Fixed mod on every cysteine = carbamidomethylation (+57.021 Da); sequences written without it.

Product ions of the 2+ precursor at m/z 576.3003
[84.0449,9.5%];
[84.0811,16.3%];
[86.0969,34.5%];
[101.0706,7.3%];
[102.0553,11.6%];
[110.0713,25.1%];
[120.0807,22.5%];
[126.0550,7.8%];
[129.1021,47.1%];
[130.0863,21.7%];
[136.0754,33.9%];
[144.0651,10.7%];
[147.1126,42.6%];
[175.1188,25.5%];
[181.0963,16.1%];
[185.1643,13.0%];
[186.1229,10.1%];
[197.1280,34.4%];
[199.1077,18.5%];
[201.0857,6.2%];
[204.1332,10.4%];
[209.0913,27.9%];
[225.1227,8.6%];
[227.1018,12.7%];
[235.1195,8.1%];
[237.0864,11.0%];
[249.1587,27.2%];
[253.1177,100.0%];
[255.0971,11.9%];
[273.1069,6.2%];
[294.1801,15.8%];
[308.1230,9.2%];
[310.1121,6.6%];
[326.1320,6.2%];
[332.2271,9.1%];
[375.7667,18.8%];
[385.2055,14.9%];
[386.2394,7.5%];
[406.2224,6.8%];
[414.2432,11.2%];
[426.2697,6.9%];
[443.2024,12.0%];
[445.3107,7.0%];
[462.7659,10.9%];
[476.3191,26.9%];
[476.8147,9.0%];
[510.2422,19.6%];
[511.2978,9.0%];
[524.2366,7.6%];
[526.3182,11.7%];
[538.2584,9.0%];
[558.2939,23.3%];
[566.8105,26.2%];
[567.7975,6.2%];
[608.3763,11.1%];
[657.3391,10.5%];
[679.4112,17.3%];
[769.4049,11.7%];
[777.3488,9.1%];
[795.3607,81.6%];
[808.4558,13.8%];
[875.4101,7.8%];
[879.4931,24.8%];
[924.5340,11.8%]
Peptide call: [+42.0106]-ETAEAYLGKK (favoured, 80%)
Annotation:
84.04 → E-H2O immonium
84.08 → K-NH3 immonium
86.10 → L/I immonium
102.06 → E immonium
129.10 → y1-H2O
130.09 → y1-NH3
136.08 → Y immonium
144.07 → a1
147.11 → y1
255.10 → b2-H2O
273.11 → b2
326.13 → b3-H2O
332.23 → y3
445.31 → y4
608.38 → y5
679.41 → y6
808.46 → y7
879.49 → y8

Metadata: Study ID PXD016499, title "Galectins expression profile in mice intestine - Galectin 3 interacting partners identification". Sample organism: Mus musculus. Experimental condition: strain: C57BL/6; material: jejunum enterocytes. Protease for the digest: trypsin. The fragments were produced by HCD.